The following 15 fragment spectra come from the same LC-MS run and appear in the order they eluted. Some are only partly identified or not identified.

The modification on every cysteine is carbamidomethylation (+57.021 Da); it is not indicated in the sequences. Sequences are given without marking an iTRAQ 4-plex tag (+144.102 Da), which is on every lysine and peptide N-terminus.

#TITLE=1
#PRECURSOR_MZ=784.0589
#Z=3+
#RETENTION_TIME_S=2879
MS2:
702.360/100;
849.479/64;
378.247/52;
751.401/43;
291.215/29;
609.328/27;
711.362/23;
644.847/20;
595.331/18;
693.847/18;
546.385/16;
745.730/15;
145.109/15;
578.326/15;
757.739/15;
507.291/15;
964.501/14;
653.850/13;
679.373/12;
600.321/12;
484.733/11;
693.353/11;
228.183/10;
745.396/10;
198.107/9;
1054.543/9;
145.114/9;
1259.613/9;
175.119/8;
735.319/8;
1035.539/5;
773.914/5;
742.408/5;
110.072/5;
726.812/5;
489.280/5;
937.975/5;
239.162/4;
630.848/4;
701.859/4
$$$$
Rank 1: RGT[Phospho]GGSESSKAN[Deamidated]GLTAESK
Assignment confidence: probable, 90%
Could also be: nothing close
Explained intensity: 62%
Bond coverage: 8 of 18
Order not fixed by the main ion series: R1-K10, G13-L14
Ion assignments: 145.109 = cleaved tag; 291.215 = y(1); 378.247 = y(2); 489.280 = y(3)-H2O; 507.291 = y(3); 578.326 = y(4); 609.328 = b(10)-H3PO4^2; 644.847 = b(11)-H3PO4^2; 679.373 = y(5); 702.360 = b(12)-H3PO4^2; 751.401 = prec-H3PO4^3; 849.479 = y(7); 937.975 = b(17)-H3PO4^2; 964.501 = y(8); 1035.539 = y(9)

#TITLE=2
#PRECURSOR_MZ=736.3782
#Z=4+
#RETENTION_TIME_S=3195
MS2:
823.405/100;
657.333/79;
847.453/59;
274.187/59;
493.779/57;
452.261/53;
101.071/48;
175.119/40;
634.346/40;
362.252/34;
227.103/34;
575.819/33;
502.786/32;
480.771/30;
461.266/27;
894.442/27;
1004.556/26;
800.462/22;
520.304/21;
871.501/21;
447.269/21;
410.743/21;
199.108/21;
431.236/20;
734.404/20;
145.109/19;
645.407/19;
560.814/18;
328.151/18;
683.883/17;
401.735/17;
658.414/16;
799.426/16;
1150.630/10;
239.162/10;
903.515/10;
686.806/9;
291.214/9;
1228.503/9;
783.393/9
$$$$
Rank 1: KTGTSGTTQPETVTKAPS[Phospho]PEQQR with an M+1 precursor
Assignment confidence: probable, 95%
Could also be: nothing close
Explained intensity: 71%
Bond coverage: 7 of 22
Source protein: Adenomatous polyposis coli protein 2 (Apc2, Q9Z1K7)
Taxon: Mus musculus
Order not fixed by the main ion series: K1-G6, T8-Q9, P10-E11, T12-S18, P19-E20
Ion assignments: 101.071 = Q immonium; 145.109 = cleaved tag; 175.119 = y(1); 199.108 = internal-PE-CO; 227.103 = internal-PE; 328.151 = internal-PET; 401.735 = b(6)-H2O^2; 410.743 = b(6)^2; 431.236 = y(3); 452.261 = b(7)-H2O^2; 461.266 = b(7)^2; 502.786 = b(8)-H2O^2; 575.819 = b(9)^2; 634.346 = y(10)-H3PO4^2; 657.333 = y(5); 658.414 = b(4)-H2O; 683.883 = y(11)-H3PO4^2; 734.404 = y(12)-H3PO4^2; 783.393 = y(12)^2; 800.462 = internal-PETVTK; 823.405 = y(7)-H3PO4; 847.453 = y(14)-H3PO4^2; 894.442 = y(8)-H3PO4; 903.515 = b(7)-H2O; 1004.556 = b(8)-H2O; 1150.630 = b(9)

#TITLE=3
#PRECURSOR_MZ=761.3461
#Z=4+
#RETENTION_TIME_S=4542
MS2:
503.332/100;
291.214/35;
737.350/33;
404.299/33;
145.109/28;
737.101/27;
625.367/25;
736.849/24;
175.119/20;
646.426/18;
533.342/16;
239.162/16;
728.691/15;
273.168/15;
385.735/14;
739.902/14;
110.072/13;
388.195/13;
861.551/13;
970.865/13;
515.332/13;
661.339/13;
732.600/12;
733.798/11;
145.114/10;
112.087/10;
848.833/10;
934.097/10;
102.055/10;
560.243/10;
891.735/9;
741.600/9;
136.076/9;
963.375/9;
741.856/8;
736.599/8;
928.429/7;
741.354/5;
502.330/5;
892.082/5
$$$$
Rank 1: QN[Deamidated]GS[Phospho]NDSDRYSDNDEDSKIELK
Assignment confidence: probable, 85%
Could also be: nothing close
Explained intensity: 65%
Bond coverage: 9 of 21
Source protein: Lamina-associated polypeptide 2, isoforms beta/delta/epsilon/gamma (Tmpo, Q61029)
Taxon: Mus musculus
Order not fixed by the main ion series: G3-D12, N13-D14, E15-D16, S17-K18
Ion assignments: 102.055 = E immonium; 112.087 = R-NH3 immonium; 136.076 = Y immonium; 145.109 = cleaved tag; 273.168 = b(1); 291.214 = y(1); 388.195 = b(2); 404.299 = y(2); 503.332 = y(6)^2; 515.332 = y(3)-H2O; 533.342 = y(3); 625.367 = y(8)^2; 646.426 = y(4); 733.798 = b(12)-H3PO4^2; 736.849 = prec-H3PO4^4; 737.101 = prec-H3PO4^4 M+1; 737.350 = prec-H3PO4^4 M+2; 739.902 = y(10)^2

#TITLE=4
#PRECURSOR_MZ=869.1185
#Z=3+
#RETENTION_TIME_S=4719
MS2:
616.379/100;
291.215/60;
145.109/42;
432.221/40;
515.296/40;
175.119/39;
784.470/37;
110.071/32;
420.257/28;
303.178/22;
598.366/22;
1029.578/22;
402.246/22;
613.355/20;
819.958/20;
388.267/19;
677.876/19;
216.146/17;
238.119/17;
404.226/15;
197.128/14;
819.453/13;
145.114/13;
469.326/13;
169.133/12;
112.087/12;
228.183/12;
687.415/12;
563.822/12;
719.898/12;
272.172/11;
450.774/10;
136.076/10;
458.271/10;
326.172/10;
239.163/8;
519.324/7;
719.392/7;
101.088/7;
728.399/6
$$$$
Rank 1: ASEPVKEPVQ[Deamidated]T[Phospho]AQSPAPVEK
Assignment confidence: likely, 65%
Could also be: ASEPVKEPVQTAQS[Phospho]PAPVEK with an M+1 precursor [unlikely, 20%]
Source protein: SR-related and CTD-associated factor 8 (Scaf8, Q6DID3)
Taxon: Mus musculus
Ion assignments (first sequence): 145.109 = cleaved tag; 169.133 = internal-PV-CO; 197.128 = internal-PV; 216.146 = b(1); 291.215 = y(1); 303.178 = b(2); 326.172 = internal-EPV; 402.246 = y(2)-H2O; 404.226 = a(3); 420.257 = y(2); 432.221 = b(3); 450.774 = b(6)^2; 469.326 = internal-PVK; 515.296 = b(7)^2; 519.324 = y(3); 563.822 = b(8)^2; 598.366 = y(4)-H2O; 613.355 = b(9)^2; 616.379 = y(4); 677.876 = b(10)^2; 687.415 = y(5); 719.392 = b(11)-H3PO4^2; 784.470 = y(6); 1029.578 = b(7)

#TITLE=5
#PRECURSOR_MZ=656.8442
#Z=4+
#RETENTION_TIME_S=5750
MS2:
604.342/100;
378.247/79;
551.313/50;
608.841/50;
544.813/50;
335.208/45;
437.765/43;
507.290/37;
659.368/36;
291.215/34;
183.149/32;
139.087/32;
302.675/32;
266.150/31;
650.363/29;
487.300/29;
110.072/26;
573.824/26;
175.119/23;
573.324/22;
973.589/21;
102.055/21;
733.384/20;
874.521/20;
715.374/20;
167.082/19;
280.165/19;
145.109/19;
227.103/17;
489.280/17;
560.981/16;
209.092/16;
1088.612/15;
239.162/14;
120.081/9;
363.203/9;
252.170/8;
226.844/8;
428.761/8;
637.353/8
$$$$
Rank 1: EKLSQVN[Deamidated]GAT[Phospho]PVSPIEPESK with an M+1 precursor
Assignment confidence: probable, 90%
Could also be: nothing close
Explained intensity: 65%
Bond coverage: 10 of 19
Source protein: Myb-binding protein 1A (Mybbp1a, Q7TPV4)
Taxon: Mus musculus
Order not fixed by the main ion series: E1-Q5, T10-I15
Ion assignments: 102.055 = E immonium; 145.109 = cleaved tag; 209.092 = internal-EP-H2O; 227.103 = internal-EP; 291.215 = y(1); 302.675 = y(4)^2; 378.247 = y(2); 428.761 = b(5)-H2O^2; 437.765 = b(5)^2; 487.300 = b(6)^2; 489.280 = y(3)-H2O; 507.290 = y(3); 544.813 = b(7)^2; 573.324 = b(8)^2; 573.824 = b(8)^2 M+1; 604.342 = y(4); 608.841 = b(9)^2; 650.363 = b(10)-H3PO4^2; 715.374 = y(5)-H2O; 733.384 = y(5); 874.521 = b(5); 973.589 = b(6); 1088.612 = b(7)

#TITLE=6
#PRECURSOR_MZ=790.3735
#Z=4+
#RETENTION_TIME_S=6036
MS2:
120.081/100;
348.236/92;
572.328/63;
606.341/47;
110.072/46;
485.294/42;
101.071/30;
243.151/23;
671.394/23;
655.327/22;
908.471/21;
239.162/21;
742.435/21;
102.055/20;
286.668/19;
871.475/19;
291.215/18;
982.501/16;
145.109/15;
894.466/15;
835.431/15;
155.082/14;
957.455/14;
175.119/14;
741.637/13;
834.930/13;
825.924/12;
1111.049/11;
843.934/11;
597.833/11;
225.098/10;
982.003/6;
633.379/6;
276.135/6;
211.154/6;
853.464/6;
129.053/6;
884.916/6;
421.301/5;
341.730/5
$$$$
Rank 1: RINSS[Phospho]GKES[Phospho]PGSSEFFQEAVSHGK with an M+1 precursor
Assignment confidence: possible, 45%
Could also be: RINS[Phospho]SGKES[Phospho]PGSSEFFQEAVSHGK with an M+1 precursor [unlikely, 35%]; RINS[Phospho]S[Phospho]GKESPGSSEFFQEAVSHGK with an M+1 precursor [unlikely, 5%]
Same sequence; the site is what is uncertain.
Source protein: Mesoderm induction early response protein 1 (Mier1, Q5UAK0)
Taxon: Mus musculus
Ion assignments (first sequence): 101.071 = Q immonium; 102.055 = E immonium; 110.072 = H immonium; 120.081 = F immonium; 145.109 = cleaved tag; 155.082 = internal-PG; 225.098 = internal-SH; 243.151 = y(3)^2; 276.135 = internal-FQ; 286.668 = y(4)^2; 291.215 = y(1); 348.236 = y(2); 485.294 = y(3); 572.328 = y(4); 655.327 = b(9)-H3PO4^2; 671.394 = y(5); 742.435 = y(6); 853.464 = y(7)-H2O; 871.475 = y(7); 957.455 = b(15)-H3PO4^2; 982.501 = y(8)-NH3

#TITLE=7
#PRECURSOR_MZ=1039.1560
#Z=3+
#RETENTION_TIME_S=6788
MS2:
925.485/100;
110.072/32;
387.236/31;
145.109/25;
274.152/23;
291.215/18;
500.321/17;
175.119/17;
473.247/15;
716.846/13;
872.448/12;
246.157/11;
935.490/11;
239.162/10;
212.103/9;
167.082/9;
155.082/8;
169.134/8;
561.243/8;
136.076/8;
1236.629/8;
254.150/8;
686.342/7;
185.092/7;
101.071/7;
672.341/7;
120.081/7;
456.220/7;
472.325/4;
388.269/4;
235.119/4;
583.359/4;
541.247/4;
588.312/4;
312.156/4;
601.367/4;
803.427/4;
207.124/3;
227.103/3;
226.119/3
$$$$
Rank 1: ELLTSDS[Phospho]PPHNDIM[Oxidation]SPVDPGVAQPNSR with an M+2 precursor
Assignment confidence: probable, 85%
Could also be: nothing close
Explained intensity: 83%
Bond coverage: 10 of 26
Source protein: Forkhead box protein O1 (Foxo1, Q9R1E0)
Taxon: Mus musculus
Order not fixed by the main ion series: S5-D6, S7-S15, P16-D18, P19-V21, A22-Q23, P24-S26
Ion assignments: 101.071 = Q immonium; 110.072 = H immonium; 145.109 = cleaved tag; 155.082 = internal-PG; 167.082 = internal-SP-H2O; 175.119 = y(1); 185.092 = internal-SP; 207.124 = internal-PH-CO; 212.103 = internal-PN; 226.119 = internal-QP; 235.119 = internal-PH; 246.157 = a(1); 254.150 = internal-PGV; 274.152 = b(1); 312.156 = internal-PVD; 387.236 = b(2); 456.220 = y(4)-NH3; 472.325 = a(3); 473.247 = y(4); 500.321 = b(3); 561.243 = internal-PPHND; 583.359 = b(4)-H2O; 601.367 = b(4); 672.341 = y(6); 716.846 = b(12)-H3PO4^2; 803.427 = b(6); 872.448 = b(7)-H3PO4; 925.485 = y(9); 1236.629 = y(12)

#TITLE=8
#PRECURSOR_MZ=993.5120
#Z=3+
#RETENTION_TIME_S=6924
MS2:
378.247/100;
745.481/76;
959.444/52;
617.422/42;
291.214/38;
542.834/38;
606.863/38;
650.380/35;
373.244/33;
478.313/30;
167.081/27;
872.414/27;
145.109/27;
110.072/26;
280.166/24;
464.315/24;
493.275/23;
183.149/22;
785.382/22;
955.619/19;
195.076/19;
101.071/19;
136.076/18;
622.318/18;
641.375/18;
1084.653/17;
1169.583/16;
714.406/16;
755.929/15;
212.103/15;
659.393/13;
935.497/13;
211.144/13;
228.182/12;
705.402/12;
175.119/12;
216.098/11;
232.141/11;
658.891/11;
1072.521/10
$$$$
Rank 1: SLKQPLEQS[Phospho]QTISPLSSYEDSK with an M+1 precursor
Assignment confidence: possible, 60%
Could also be: SLKQPLEQSQT[Phospho]ISPLSSYEDSK with an M+1 precursor [unlikely, 25%]; SLKQPLEQSQTIS[Phospho]PLSSYEDSK with an M+1 precursor [unlikely, 10%]
Same sequence; the site is what is uncertain.
Ion assignments (first sequence): 101.071 = Q immonium; 136.076 = Y immonium; 145.109 = cleaved tag; 183.149 = internal-PL-CO; 211.144 = internal-PL; 232.141 = b(1); 291.214 = y(1); 373.244 = b(4)^2; 378.247 = y(2); 478.313 = b(6)^2; 493.275 = y(3); 542.834 = b(7)^2; 606.863 = b(8)^2; 617.422 = b(3); 622.318 = y(4); 641.375 = b(9)-H3PO4^2; 705.402 = b(10)-H3PO4^2; 745.481 = b(4); 755.929 = b(11)-H3PO4^2; 785.382 = y(5); 872.414 = y(6); 955.619 = b(6); 959.444 = y(7); 1072.521 = y(8); 1084.653 = b(7); 1169.583 = y(9)

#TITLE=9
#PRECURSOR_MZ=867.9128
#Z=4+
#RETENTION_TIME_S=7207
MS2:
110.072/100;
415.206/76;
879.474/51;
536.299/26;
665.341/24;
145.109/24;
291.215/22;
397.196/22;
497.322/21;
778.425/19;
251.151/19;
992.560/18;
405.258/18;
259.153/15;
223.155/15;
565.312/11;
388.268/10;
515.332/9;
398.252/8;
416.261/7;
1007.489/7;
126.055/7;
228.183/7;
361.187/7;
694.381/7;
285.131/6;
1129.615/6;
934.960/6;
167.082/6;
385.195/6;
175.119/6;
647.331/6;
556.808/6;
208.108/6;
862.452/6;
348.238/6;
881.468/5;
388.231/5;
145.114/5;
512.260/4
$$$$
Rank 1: NSS[Phospho]PPPS[Phospho]PNKNNNAVDSGIHLTIEMNK with an M+1 precursor
Assignment confidence: possible, 60%
Could also be: NSS[Phospho]PPPSPNKNNNAVDS[Phospho]GIHLTIEMNK with an M+1 precursor [unlikely, 15%]; NS[Phospho]SPPPS[Phospho]PNKNNNAVDSGIHLTIEMNK with an M+1 precursor [unlikely, 10%]
Same sequence; the site is what is uncertain.
Source protein: Plasma membrane calcium-transporting ATPase 1 (Atp2b1, G5E829)
Taxon: Mus musculus
Ion assignments (first sequence): 110.072 = H immonium; 145.109 = cleaved tag; 223.155 = internal-IH-CO; 251.151 = internal-IH; 259.153 = b(1); 291.215 = y(1); 388.231 = y(2)-NH3; 405.258 = y(2); 415.206 = b(3)-H3PO4; 512.260 = b(4)-H3PO4; 536.299 = y(3); 565.312 = y(8)^2; 647.331 = y(4)-H2O; 665.341 = y(4); 778.425 = y(5); 862.452 = y(6)-NH3; 879.474 = y(6); 992.560 = y(7); 1129.615 = y(8)

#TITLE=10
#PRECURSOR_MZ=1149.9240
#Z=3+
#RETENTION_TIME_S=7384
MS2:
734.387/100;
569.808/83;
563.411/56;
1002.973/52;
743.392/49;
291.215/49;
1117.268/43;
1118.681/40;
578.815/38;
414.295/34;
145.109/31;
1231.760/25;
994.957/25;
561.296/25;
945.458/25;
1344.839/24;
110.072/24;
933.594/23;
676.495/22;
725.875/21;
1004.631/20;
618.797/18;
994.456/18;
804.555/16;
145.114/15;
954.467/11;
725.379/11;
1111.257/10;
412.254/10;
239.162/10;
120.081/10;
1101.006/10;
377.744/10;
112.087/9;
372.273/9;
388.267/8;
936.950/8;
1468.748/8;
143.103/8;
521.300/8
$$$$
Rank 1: LRPSRS[Phospho]AEDLTDGSYDDILNAEQLKK with an M+1 precursor
Assignment confidence: possible, 50%
Could also be: LRPSRSAEDLTDGS[Phospho]YDDILNAEQLKK with an M+1 precursor [unlikely, 30%]; LRPSRSAEDLT[Phospho]DGSYDDILNAEQLKK with an M+1 precursor [unlikely, 10%]; LRPS[Phospho]RSAEDLTDGSYDDILNAEQLKK with an M+1 precursor [unlikely, 5%]
Same sequence; the site is what is uncertain.
Source protein: Armadillo repeat-containing protein 10 (Armc10, Q9D0L7)
Taxon: Mus musculus
Ion assignments (first sequence): 112.087 = R-NH3 immonium; 145.109 = cleaved tag; 291.215 = y(1); 377.744 = b(5)^2; 412.254 = b(6)-H3PO4^2; 414.295 = b(2); 563.411 = y(2); 569.808 = b(9)-H3PO4^2; 618.797 = b(9)^2; 676.495 = y(3); 725.875 = b(11)^2; 734.387 = b(12)-H3PO4^2; 804.555 = y(4); 933.594 = y(5); 936.950 = b(15)^2; 945.458 = b(16)-H3PO4^2; 994.456 = b(16)^2; 994.957 = b(16)^2 M+1; 1002.973 = b(17)-H3PO4^2; 1004.631 = y(6); 1118.681 = y(7); 1231.760 = y(8); 1344.839 = y(9)

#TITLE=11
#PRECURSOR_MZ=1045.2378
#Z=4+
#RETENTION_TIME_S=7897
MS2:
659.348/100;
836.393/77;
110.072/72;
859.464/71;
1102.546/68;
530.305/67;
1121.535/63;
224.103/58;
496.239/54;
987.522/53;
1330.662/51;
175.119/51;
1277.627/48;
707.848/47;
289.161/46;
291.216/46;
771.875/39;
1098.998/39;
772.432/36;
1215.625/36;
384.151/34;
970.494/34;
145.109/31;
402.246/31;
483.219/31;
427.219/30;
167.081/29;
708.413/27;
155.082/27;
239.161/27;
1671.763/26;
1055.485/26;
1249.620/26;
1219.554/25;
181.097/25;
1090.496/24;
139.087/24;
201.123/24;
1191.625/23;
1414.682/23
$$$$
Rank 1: FQDDRVTN[Deamidated]GVHQEPNT[Phospho]GSSPGSPTLDIDQSIEQLNR with an M+1 precursor
Assignment confidence: probable, 85%
Could also be: nothing close
Explained intensity: 73%
Bond coverage: 16 of 35
Source protein: Tensin-3 (Tns3, Q5SSZ5)
Taxon: Mus musculus
Order not fixed by the main ion series: F1-N8, G9-V10, P14-L25
Ion assignments: 110.072 = H immonium; 145.109 = cleaved tag; 155.082 = internal-PG; 175.119 = y(1); 201.123 = internal-VT; 289.161 = y(2); 402.246 = y(3); 427.219 = internal-PTLD; 530.305 = y(4); 659.348 = y(5); 707.848 = b(11)^2; 771.875 = b(12)^2; 772.432 = y(6); 836.393 = b(13)^2; 859.464 = y(7); 970.494 = y(8)-NH3; 987.522 = y(8); 1055.485 = b(18)-H3PO4^2; 1098.998 = b(19)-H3PO4^2; 1102.546 = y(9); 1121.535 = b(8); 1215.625 = y(10); 1219.554 = b(22)-H3PO4^2; 1277.627 = b(10); 1330.662 = y(11); 1414.682 = b(11)

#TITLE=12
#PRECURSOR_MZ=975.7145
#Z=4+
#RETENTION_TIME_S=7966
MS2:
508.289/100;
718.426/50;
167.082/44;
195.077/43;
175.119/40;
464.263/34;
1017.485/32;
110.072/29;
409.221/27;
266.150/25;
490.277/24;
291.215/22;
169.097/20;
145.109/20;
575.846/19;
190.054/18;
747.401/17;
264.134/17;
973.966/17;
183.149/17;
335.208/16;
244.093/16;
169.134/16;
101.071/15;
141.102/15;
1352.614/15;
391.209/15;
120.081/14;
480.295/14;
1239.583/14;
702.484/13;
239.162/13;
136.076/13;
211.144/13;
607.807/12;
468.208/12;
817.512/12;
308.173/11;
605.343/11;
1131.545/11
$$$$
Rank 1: YTVPLPS[Phospho]PVQDSEN[Deamidated]LSGESGSFYEGTDDKVRR with an M+1 precursor
Assignment confidence: probable, 85%
Could also be: nothing close
Explained intensity: 58%
Bond coverage: 12 of 31
Source protein: Microtubule-associated protein 2 (Map2, P20357)
Taxon: Mus musculus
Order not fixed by the main ion series: P6-D11, S12-E13, N14-L15, G17-D27, K29-R31
Ion assignments: 101.071 = Q immonium; 120.081 = F immonium; 136.076 = Y immonium; 145.109 = cleaved tag; 175.119 = y(1); 183.149 = internal-PL-CO; 211.144 = internal-PL; 244.093 = internal-QD; 308.173 = b(1); 391.209 = b(2)-H2O; 409.221 = b(2); 480.295 = a(3); 490.277 = b(3)-H2O; 508.289 = b(3); 605.343 = b(4); 702.484 = y(4); 718.426 = b(5); 817.512 = y(5); 973.966 = y(16)^2; 1017.485 = y(17)^2; 1131.545 = y(19)^2; 1239.583 = y(21)^2; 1352.614 = y(23)-NH3^2

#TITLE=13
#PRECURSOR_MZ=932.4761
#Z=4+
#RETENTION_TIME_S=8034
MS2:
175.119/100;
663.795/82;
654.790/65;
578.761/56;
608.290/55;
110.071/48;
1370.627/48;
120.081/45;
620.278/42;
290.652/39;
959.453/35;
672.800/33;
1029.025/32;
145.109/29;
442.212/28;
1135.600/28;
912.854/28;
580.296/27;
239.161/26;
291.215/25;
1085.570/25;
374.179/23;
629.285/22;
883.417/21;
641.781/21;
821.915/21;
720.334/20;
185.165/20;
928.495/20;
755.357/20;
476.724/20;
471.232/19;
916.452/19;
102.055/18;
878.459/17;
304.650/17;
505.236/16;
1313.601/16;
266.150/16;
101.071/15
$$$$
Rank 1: DNPHFQSGETSIVISDVLKGGPAEGQLQENDR with an M+1 precursor
Assignment confidence: confident, 99%
Could also be: nothing close
Explained intensity: 76%
Bond coverage: 16 of 31
Source protein: Tight junction protein 1 (Tjp1, P39447)
Taxon: Mus musculus
Order not fixed by the main ion series: D1-N2, S7-E9, I12-V13, S15-V17, G21-E24, G25-D31
Ion assignments: 101.071 = Q immonium; 102.055 = E immonium; 110.071 = H immonium; 120.081 = F immonium; 145.109 = cleaved tag; 175.119 = y(1); 304.650 = b(4)^2; 374.179 = b(2); 442.212 = b(6)^2; 471.232 = b(3); 476.724 = b(7)-H2O^2; 505.236 = b(8)-H2O^2; 578.761 = b(9)^2; 580.296 = a(4); 608.290 = b(4); 620.278 = b(10)-H2O^2; 629.285 = b(10)^2; 663.795 = b(11)-H2O^2; 672.800 = b(11)^2; 720.334 = b(12)-H2O^2; 755.357 = b(5); 821.915 = y(14)^2; 878.459 = y(15)^2; 883.417 = b(6); 959.453 = y(8); 1029.025 = y(18)^2; 1085.570 = y(19)^2; 1313.601 = y(12); 1370.627 = y(13)

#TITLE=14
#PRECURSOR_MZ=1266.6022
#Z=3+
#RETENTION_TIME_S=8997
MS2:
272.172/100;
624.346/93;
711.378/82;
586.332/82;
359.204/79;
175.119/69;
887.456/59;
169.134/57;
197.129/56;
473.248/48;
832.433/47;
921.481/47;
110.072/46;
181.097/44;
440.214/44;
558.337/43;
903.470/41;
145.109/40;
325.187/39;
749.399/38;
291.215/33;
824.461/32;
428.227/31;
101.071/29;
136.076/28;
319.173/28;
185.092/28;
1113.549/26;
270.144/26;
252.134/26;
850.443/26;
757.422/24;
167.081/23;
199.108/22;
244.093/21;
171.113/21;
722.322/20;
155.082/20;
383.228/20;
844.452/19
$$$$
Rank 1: SSPGLYTAPVQDSLQPTAVS[Phospho]PTYSSDISPVS[Phospho]PSR with an M+2 precursor
Assignment confidence: possible, 45%
Could also be: SSPGLYTAPVQDS[Phospho]LQPTAVSPTYSSDISPVS[Phospho]PSR with an M+2 precursor [unlikely, 25%]; SSPGLYTAPVQDSLQPTAVSPT[Phospho]YSSDISPVS[Phospho]PSR with an M+2 precursor [unlikely, 10%]; SSPGLYTAPVQDSLQPT[Phospho]AVSPTYSSDISPVS[Phospho]PSR with an M+2 precursor [unlikely, 5%]
Same sequence; the site is what is uncertain.
Ion assignments (first sequence): 101.071 = Q immonium; 136.076 = Y immonium; 145.109 = cleaved tag; 155.082 = internal-PG; 167.081 = internal-SP-H2O; 169.134 = internal-PV-CO; 171.113 = internal-GL; 175.119 = y(1); 181.097 = internal-PT-H2O; 185.092 = internal-SP; 197.129 = internal-PV; 199.108 = internal-PT; 244.093 = internal-QD; 252.134 = internal-TAP-H2O; 270.144 = internal-TAP; 319.173 = b(2); 325.187 = internal-PVQ; 359.204 = y(3); 428.227 = y(4)-H3PO4; 440.214 = internal-PVQD; 473.248 = b(4); 558.337 = a(5); 586.332 = b(5); 624.346 = y(6)-H3PO4; 711.378 = y(7)-H3PO4; 722.322 = y(6); 749.399 = b(6); 824.461 = y(8)-H3PO4; 832.433 = b(7)-H2O; 850.443 = b(7); 903.470 = b(8)-H2O; 921.481 = b(8); 1113.549 = y(11)-H3PO4

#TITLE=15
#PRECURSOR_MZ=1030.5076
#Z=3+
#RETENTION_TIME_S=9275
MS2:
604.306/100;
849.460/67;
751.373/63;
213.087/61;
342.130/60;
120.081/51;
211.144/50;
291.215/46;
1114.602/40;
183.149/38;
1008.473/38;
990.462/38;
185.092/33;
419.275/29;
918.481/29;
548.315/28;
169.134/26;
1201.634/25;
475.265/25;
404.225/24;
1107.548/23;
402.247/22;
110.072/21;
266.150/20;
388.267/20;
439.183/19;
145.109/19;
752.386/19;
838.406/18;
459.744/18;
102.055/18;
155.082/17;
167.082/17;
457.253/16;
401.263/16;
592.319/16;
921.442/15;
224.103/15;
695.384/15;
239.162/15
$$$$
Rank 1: TASAEFSTSVPDEPLLSPVS[Phospho]PGFEQK with an M+1 precursor
Assignment confidence: confident, 99%
Could also be: nothing close
Explained intensity: 86%
Bond coverage: 10 of 25
Source protein: Serine/threonine-protein kinase D1 (Prkd1, Q62101)
Taxon: Mus musculus
Order not fixed by the main ion series: T1-S3, T8-S20, P21-G22
Ion assignments: 102.055 = E immonium; 120.081 = F immonium; 145.109 = cleaved tag; 155.082 = internal-PG; 167.082 = internal-SP-H2O; 183.149 = internal-PL-CO; 185.092 = internal-SP; 211.144 = internal-PL; 213.087 = internal-PD; 266.150 = y(3)-NH3^2; 291.215 = y(1); 342.130 = internal-PDE; 401.263 = y(2)-H2O; 402.247 = y(2)-NH3; 404.225 = b(3); 419.275 = y(2); 439.183 = internal-PDEP; 457.253 = b(4)-H2O; 459.744 = y(7)-H3PO4^2; 475.265 = b(4); 548.315 = y(3); 604.306 = b(5); 695.384 = y(4); 751.373 = b(6); 838.406 = b(7); 849.460 = y(6); 918.481 = y(7)-H3PO4; 921.442 = b(8)-H2O; 1008.473 = b(9)-H2O; 1107.548 = b(10)-H2O; 1114.602 = y(9)-H3PO4; 1201.634 = y(10)-H3PO4

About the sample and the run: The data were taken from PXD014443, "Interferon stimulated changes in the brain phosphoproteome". Organism(s): Mus musculus. enzyme=trypsin. Instrument | Q Exactive.